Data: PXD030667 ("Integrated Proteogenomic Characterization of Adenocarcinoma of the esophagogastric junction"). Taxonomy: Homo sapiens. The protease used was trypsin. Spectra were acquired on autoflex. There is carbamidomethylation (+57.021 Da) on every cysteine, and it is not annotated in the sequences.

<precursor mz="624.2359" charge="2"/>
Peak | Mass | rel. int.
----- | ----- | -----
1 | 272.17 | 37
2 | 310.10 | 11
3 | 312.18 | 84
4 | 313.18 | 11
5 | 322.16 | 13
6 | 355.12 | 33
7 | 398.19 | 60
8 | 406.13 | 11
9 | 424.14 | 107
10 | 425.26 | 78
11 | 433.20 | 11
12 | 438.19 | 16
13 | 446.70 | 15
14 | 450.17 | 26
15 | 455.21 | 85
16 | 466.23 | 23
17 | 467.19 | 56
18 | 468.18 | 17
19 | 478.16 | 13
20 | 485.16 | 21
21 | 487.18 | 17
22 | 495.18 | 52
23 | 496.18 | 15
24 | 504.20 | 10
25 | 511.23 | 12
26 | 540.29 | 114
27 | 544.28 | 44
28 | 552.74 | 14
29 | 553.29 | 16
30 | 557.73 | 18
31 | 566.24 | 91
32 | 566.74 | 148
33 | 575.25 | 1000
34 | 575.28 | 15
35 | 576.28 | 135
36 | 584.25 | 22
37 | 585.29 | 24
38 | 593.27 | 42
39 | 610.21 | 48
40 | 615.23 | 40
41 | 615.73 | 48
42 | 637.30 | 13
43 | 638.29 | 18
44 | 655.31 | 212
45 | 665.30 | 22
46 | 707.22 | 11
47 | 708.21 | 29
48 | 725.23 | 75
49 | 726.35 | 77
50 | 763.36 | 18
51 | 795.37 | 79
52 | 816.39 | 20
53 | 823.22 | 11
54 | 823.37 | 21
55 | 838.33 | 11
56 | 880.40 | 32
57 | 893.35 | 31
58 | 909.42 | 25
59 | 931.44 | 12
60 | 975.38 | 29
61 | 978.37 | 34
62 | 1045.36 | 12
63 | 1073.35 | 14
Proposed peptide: (pyro)-QENS(ph)ADDLHR
P(correct): 0.99
PTMs: cyclisation to pyroglutamate on the N-terminus and phosphorylation on S4; Formula: C46H71N16O23P; Share of listed intensity explained: 68%; Bond coverage: 8 of 9; Protein match: Protein DOP1B (DOP1B, Q9Y3R5); Protein positions: 1018-1027; Protein's organism: Homo sapiens; Observed mass: 1246.457 Da
Annotation:
575.25 prec-H3PO4²⁺
655.31 y5
540.29 y4
424.14 b4-H3PO4
455.21 y8-H3PO4²⁺
312.18 y2
795.37 y7-H3PO4
425.26 y3
726.35 y6
725.23 b7-H3PO4
398.19 y7-H3PO4²⁺
495.18 b5-H3PO4
615.73 prec-NH3²⁺
610.21 b6-H3PO4
615.23 prec-H2O²⁺
355.12 b3
893.35 y7
975.38 b9-H3PO4
909.42 y8-H3PO4
638.29 y5-NH3
1073.35 b9
637.30 y5-H2O
1045.36 a9
823.22 b7
504.20 y8²⁺